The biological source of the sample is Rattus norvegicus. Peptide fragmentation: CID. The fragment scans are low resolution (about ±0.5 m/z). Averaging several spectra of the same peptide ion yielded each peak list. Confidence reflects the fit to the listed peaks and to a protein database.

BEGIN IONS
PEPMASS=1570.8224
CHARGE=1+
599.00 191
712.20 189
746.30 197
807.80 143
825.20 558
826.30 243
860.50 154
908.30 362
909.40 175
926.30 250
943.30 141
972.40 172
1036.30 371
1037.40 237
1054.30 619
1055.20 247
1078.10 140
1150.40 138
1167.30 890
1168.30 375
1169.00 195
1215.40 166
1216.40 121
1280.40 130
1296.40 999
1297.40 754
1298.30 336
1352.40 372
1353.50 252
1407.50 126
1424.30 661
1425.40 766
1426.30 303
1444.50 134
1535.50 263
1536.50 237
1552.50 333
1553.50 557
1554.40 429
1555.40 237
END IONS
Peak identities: 746.30 -> y6, 972.40 -> y8, 1215.40 -> y10, 1352.40 -> y11, 599.00 -> b5, 712.20 -> b6, 825.20 -> b7, 926.30 -> b8, 1054.30 -> b9, 1167.30 -> b10, 1296.40 -> b11, 1424.30 -> b12, 908.30 -> b8-H2O, 1036.30 -> b9-H2O, 1552.50 -> prec-H2O, 826.30 -> b7 13C, 909.40 -> b8-H2O 13C, 1037.40 -> b9-H2O 13C, 1055.20 -> b9 13C, 1168.30 -> b10 13C, 1216.40 -> y10 13C, 1297.40 -> b11 13C, 1353.50 -> y11 13C
Peptide: AFHNELLTQLEQK
Reliability: 99%
Modifications: none
Theoretical neutral mass: 1569.8151 Da
Taxon: Rattus norvegicus